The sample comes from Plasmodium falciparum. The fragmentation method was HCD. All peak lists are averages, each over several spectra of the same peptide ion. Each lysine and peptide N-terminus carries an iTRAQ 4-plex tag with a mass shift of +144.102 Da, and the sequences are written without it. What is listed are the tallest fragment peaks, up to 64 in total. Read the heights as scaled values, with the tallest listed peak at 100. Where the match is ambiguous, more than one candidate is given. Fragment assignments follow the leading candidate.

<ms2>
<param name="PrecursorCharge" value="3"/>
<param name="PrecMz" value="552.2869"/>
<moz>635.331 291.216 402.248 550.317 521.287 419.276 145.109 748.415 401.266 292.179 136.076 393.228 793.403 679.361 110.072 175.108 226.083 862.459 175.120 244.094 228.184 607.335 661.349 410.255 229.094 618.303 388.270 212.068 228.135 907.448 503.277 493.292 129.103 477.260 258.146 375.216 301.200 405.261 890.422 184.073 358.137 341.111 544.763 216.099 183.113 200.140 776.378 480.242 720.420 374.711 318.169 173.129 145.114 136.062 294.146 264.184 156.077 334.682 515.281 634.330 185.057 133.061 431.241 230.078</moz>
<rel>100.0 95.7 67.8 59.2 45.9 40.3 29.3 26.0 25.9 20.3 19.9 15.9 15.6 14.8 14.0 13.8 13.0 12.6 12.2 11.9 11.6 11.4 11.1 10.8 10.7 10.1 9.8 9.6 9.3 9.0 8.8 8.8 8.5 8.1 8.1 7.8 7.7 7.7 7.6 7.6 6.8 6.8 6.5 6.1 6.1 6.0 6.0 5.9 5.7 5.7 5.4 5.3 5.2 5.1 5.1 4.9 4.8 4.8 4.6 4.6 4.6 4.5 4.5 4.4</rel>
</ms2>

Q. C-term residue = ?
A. Lysine (K)

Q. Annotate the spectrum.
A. 291.216 -> y1, 419.276 -> y2, 550.317 -> y3, 679.361 -> y4, 793.403 -> y5, 907.448 -> y6, 292.179 -> b1, 393.228 -> b2, 521.287 -> b3, 635.331 -> b4, 748.415 -> b5, 862.459 -> b6, 401.266 -> y2-H2O, 402.248 -> y2-NH3, 661.349 -> y4-H2O, 776.378 -> y5-NH3, 890.422 -> y6-NH3, 375.216 -> b2-H2O, 503.277 -> b3-H2O, 618.303 -> b4-NH3, 264.184 -> a1, 493.292 -> a3, 607.335 -> a4, 720.420 -> a5, 200.140 -> internal NL-CO, 216.099 -> internal NE-CO, 226.083 -> internal NE-H2O, 228.135 -> internal NL, 229.094 -> internal NN, 244.094 -> internal NE, 358.137 -> internal NNE, 145.109 -> intact tag

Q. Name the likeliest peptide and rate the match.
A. FTQNLNNEMQK, probability 99%

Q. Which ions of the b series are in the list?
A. b1, b2, b3, b4, b5 and b6.

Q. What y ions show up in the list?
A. y1, y2, y3, y4, y5 and y6.